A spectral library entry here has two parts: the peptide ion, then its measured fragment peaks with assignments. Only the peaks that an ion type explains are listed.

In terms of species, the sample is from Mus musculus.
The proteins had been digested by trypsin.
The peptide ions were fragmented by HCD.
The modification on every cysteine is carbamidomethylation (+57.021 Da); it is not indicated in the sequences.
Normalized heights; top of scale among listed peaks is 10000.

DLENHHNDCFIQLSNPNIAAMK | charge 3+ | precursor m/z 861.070
201.123[2597][a2] 242.150[2067][int IQ] 278.153[1608][y2] 349.190[1665][y3]
420.227[2606][y4] 488.198[1629][b8++] 568.212[6908][b9++] 641.748[10000][b10++]
698.289[5013][b11++] 744.410[7774][y7] 762.317[6365][b12++] 858.451[3670][y8]
945.481[9735][y9] 975.388[2091][b8] 1058.568[5830][y10] 1135.426[2042][b9]
1169.602[3251][y11-NH3] 1186.625[4432][y11] 1282.478[2383][b10] 1299.702[1445][y12]
1395.588[3783][b11]
Est. probability: 0.99

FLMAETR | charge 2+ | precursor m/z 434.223
86.097[6550][immonium L/I] 120.081[10000][immonium F] 175.119[2240][y1] 233.164[5566][a2]
261.158[2123][b2] 276.167[1661][y2] 607.280[2230][y5]
Est. probability: 0.95